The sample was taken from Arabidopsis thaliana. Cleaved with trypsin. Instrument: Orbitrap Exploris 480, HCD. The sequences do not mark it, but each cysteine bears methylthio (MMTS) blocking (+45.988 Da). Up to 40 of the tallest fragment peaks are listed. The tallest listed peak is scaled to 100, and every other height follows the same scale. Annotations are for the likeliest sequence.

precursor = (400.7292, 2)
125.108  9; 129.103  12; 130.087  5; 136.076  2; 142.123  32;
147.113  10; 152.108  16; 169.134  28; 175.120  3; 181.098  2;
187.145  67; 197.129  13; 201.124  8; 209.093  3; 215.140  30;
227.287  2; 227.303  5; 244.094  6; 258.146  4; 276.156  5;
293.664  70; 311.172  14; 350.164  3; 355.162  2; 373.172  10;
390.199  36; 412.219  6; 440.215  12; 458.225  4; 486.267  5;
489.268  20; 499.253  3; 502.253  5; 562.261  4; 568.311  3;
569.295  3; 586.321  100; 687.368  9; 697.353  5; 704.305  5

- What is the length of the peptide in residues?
  7 residues long.

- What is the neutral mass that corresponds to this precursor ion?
  Computed: 799.444 Da. Method: (m/z − 1.00728) × 2.

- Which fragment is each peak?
  - 147.113: y(1)+ +K
- 276.156: y(2)+ +E
- 390.199: y(3)+ +N
- 489.268: y(4)+ +V
- 586.321: y(5)+ +P
- 293.664: y(5)++
- 687.368: y(6)+ +T
- 215.140: b(2)+ +LT
- 129.103: y(1)-H2O+
- 130.087: y(1)-NH3+
- 258.146: y(2)-H2O+
- 373.172: y(3)-NH3+
- 568.311: y(5)-H2O+
- 569.295: y(5)-NH3+
- 197.129: b(2)-H2O+
- 187.145: a(2)+
- 244.094: int(NE)
- 311.172: int(PVN)
- 412.219: int(TPVN)
- 440.215: int(PVNE)

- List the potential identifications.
  1) LTPVNEK (99%)